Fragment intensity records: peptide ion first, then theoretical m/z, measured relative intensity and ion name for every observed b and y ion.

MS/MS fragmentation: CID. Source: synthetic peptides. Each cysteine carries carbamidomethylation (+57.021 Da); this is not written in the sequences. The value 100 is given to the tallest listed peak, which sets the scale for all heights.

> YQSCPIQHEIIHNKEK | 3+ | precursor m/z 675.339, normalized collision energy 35
276.155 3 y2
292.129 12 b2
328.180 1 y5(2+)
379.161 2 b3
404.250 2 y3
441.264 3 y7(2+)
507.727 1 b8(2+)
518.293 4 y4
539.192 4 b4
572.248 7 b9(2+)
636.245 6 b5
638.344 4 y10(2+)
685.332 1 b11(2+)
743.412 29 y12(2+)
749.329 2 b6
753.862 2 b12(2+)
768.436 2 y6
810.883 1 b13(2+)
823.428 29 y13(2+)
866.944 100 y14(2+)
874.930 5 b14(2+)
877.387 3 b7
881.520 3 y7
930.973 5 y15(2+)
939.452 8 b15(2+)
1010.563 3 y8
1014.446 1 b8
1143.489 1 b9
1147.622 1 y9
1256.573 1 b10
1369.657 1 b11
1485.817 1 y12
1506.716 1 b12

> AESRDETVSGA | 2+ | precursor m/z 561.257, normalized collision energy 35
201.087 2 b2
234.108 34 y3
280.127 1 b5(2+)
288.119 1 b3
333.177 5 y4
344.648 1 b6(2+)
395.172 1 b7(2+)
434.225 5 y5
444.220 6 b4
444.707 6 b8(2+)
461.217 1 y9(2+)
488.223 29 b9(2+)
516.733 24 b10(2+)
525.739 2 y10(2+)
678.294 1 y7
688.290 11 b6
789.337 12 b7
834.395 1 y8
888.406 100 b8
921.427 7 y9
975.438 18 b9
1032.459 1 b10
1050.470 1 y10

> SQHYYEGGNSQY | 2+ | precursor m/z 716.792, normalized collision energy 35
216.098 3 b2
310.140 7 y2
353.157 5 b3
397.172 6 y3
404.667 1 b6(2+)
433.177 1 b7(2+)
461.688 1 b8(2+)
511.215 2 y4
516.220 11 b4
518.710 8 b9(2+)
562.226 26 b10(2+)
568.236 2 y5
609.247 17 y10(2+)
625.258 19 y6
626.255 100 b11(2+)
673.276 1 y11(2+)
679.283 30 b5
754.300 15 y7
808.326 44 b6
865.348 10 b7
917.364 7 y8
922.369 11 b8
1036.412 26 b9
1080.427 4 y9
1123.444 19 b10
1217.486 3 y10
1251.503 4 b11

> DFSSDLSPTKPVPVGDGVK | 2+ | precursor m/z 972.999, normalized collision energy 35
303.203 17 y3
350.135 2 b3
418.230 3 y4
434.250 1 y9(2+)
437.167 4 b4
475.251 11 y5
498.298 3 y10(2+)
539.756 1 b10(2+)
548.822 1 y11(2+)
552.194 5 b5
574.320 2 y6
588.283 1 b11(2+)
597.348 8 y12(2+)
640.864 10 y13(2+)
665.278 7 b6
671.372 63 y7
686.343 1 b13(2+)
697.406 35 y14(2+)
752.310 13 b7
754.920 5 y15(2+)
770.441 3 y8
841.952 26 y17(2+)
849.362 6 b8
850.412 4 b17(2+)
867.493 73 y9
899.947 5 b18(2+)
950.410 5 b9
995.588 11 y10
1078.505 3 b10
1096.636 7 y11
1175.558 12 b11
1193.689 100 y12
1274.626 30 b12
1280.721 41 y13
1371.679 1 b13
1393.805 10 y14
1470.747 9 b14
1508.832 2 y15
1527.769 4 b15
1595.864 1 y16
1642.796 49 b16
1682.896 1 y17
1699.817 2 b17
1798.886 6 b18
1829.964 1 y18

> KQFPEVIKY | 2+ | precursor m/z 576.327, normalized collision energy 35
182.081 4 y1
251.145 1 b4(2+)
257.161 3 b2
310.176 24 y2
315.666 1 b5(2+)
326.189 3 y5(2+)
365.200 1 b6(2+)
374.716 3 y6(2+)
404.229 12 b3
423.260 8 y3
448.250 1 y7(2+)
485.790 6 b8(2+)
501.282 1 b4
512.279 2 y8(2+)
522.329 6 y4
630.325 7 b5
651.371 2 y5
729.393 22 b6
748.424 25 y6
842.477 100 b7
895.492 27 y7
970.572 11 b8
1023.551 28 y8

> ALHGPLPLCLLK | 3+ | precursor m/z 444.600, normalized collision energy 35
147.113 2 y1
185.128 1 b2
187.144 1 y3(2+)
190.108 1 b4(2+)
238.634 1 b5(2+)
260.197 3 y2
267.159 2 y4(2+)
295.176 32 b6(2+)
322.187 1 b3
343.703 29 b7(2+)
372.228 100 y6(2+)
373.281 24 y3
379.209 1 b4
400.245 36 b8(2+)
428.770 1 y7(2+)
476.262 3 b5
477.296 1 y8(2+)
480.260 11 b9(2+)
505.807 1 y9(2+)
533.312 33 y4
536.802 10 b10(2+)
574.336 2 y10(2+)
589.346 42 b6
593.344 12 b11(2+)
630.878 1 y11(2+)
646.396 15 y5
686.398 1 b7
743.448 42 y6
799.482 1 b8
856.532 1 y7
953.585 1 y8
959.513 1 b9
1072.597 1 b10

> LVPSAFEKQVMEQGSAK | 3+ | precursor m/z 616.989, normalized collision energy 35
181.605 1 y4(2+)
213.160 5 b2
218.150 1 y2
305.182 1 y3
310.156 1 y6(2+)
310.213 1 b3
362.203 1 y4
375.676 1 y7(2+)
397.245 1 b4
425.210 1 y8(2+)
436.747 1 b8(2+)
468.282 1 b5
489.240 1 y9(2+)
490.262 1 y5
500.777 1 b9(2+)
550.311 2 b10(2+)
553.287 1 y10(2+)
619.305 1 y6
680.352 1 b12(2+)
691.343 1 y12(2+)
726.861 1 y13(2+)
744.382 1 b13(2+)
744.393 1 b7
750.345 1 y7
770.377 1 y14(2+)
772.893 1 b14(2+)
816.409 1 b15(2+)
818.904 100 y15(2+)
849.413 1 y8
851.927 1 b16(2+)
868.438 1 y16(2+)
872.488 1 b8
977.472 1 y9
1000.546 1 b9
1099.615 1 b10
1105.567 1 y10

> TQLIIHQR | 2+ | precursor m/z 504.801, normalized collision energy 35
175.119 4 y1
230.114 60 b2
277.164 2 y4(2+)
303.178 22 y2
333.706 1 y5(2+)
343.198 53 b3
390.248 29 y6(2+)
440.236 51 y3
454.277 7 y7(2+)
456.282 23 b4
553.320 79 y4
569.366 9 b5
666.405 74 y5
706.425 17 b6
779.489 100 y6
834.483 7 b7
907.547 1 y7

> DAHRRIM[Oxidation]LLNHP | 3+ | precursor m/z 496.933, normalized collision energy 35
184.090 1 y3(2+)
187.071 1 b2
253.130 1 y2
297.174 1 y5(2+)
318.670 1 b5(2+)
324.130 1 b3
367.172 1 y3
375.212 1 b6(2+)
448.730 1 b7(2+)
480.231 2 b4
480.257 2 y4
505.272 1 b8(2+)
505.284 1 y8(2+)
561.814 4 b9(2+)
583.335 1 y9(2+)
593.341 1 y5
618.835 32 b10(2+)
636.332 1 b5
651.864 1 y10(2+)
687.365 100 b11(2+)
687.383 100 y11(2+)
740.376 1 y6
749.417 1 b6
853.460 1 y7
896.452 1 b7
1122.620 1 b9
1236.663 1 b10

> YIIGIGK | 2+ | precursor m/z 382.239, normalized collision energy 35
147.113 1 y1
187.624 1 y4(2+)
204.134 2 y2
244.166 1 y5(2+)
277.155 43 b2
317.218 1 y3
374.240 15 y4
390.239 1 b3
447.260 1 b4
487.324 100 y5
560.344 1 b5
600.408 3 y6
617.366 1 b6